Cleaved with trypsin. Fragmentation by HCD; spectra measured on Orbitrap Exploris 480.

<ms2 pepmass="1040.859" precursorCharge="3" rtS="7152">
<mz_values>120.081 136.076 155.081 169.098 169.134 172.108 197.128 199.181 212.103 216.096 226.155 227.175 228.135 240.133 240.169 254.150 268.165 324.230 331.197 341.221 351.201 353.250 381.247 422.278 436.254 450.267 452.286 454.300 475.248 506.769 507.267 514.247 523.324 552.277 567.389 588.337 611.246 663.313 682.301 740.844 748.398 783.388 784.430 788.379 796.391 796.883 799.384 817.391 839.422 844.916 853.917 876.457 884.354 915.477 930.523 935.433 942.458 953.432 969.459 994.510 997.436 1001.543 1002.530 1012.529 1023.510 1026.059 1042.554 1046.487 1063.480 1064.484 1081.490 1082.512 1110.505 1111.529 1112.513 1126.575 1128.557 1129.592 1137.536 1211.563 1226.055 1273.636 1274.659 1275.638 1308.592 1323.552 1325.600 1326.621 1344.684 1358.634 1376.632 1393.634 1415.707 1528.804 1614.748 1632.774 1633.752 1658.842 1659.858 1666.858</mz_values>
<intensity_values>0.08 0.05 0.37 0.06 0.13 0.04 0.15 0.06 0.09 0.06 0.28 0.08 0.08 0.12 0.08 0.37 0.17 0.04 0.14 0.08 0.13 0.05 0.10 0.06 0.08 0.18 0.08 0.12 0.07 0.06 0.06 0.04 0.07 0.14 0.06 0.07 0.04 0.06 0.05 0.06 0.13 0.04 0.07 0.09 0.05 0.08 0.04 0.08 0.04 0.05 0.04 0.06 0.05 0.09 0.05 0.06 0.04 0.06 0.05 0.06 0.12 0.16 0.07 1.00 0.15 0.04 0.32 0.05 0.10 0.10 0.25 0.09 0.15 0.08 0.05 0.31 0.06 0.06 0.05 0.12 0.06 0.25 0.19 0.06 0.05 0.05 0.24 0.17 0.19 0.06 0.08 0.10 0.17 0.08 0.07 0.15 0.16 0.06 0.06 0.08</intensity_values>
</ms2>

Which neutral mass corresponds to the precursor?
A neutral mass of 3119.555 Da follows from (m/z − 1.00728) × 3.

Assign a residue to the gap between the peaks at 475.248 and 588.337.
A difference of 113.089 is observed; it matches leucine or isoleucine (L/I), residue mass 113.084.

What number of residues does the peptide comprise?
It has 29 residues.

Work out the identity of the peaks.
120.081 → Imm-F
136.076 → Imm-Y
216.096 → b2
268.165 → int PGL
331.197 → y3
381.247 → int PGLI
452.286 → int PGLIA
475.248 → y5
506.769 → y10 2+
507.267 → y10 2+ iso1
523.324 → int PGLIAA
588.337 → y6
663.313 → b11 2+
788.379 → b14-NH3 2+
796.883 → b14 2+
844.916 → b15-NH3 2+
884.354 → b7
915.477 → y9
994.510 → y10-H2O
997.436 → b8
1012.529 → y10
1046.487 → b19-NH3 2+
1082.512 → a9
1110.505 → b9
1126.575 → y11
1211.563 → b10
1273.636 → y12
1308.592 → b11-NH3
1325.600 → b11
1344.684 → y13
1415.707 → y14
1528.804 → y15

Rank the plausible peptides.
SQM[+15.9949]DKYDLLTNPGLIAAFNPPTELGSPSK
ID confidence: 99%

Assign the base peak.
Ion y10 is the peak at m/z 1012.529: the last 10 residues (PPTELGSPSK), charge 1+.

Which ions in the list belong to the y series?
y3, y5, y6, y9, y10, y11, y12, y13, y14 and y15.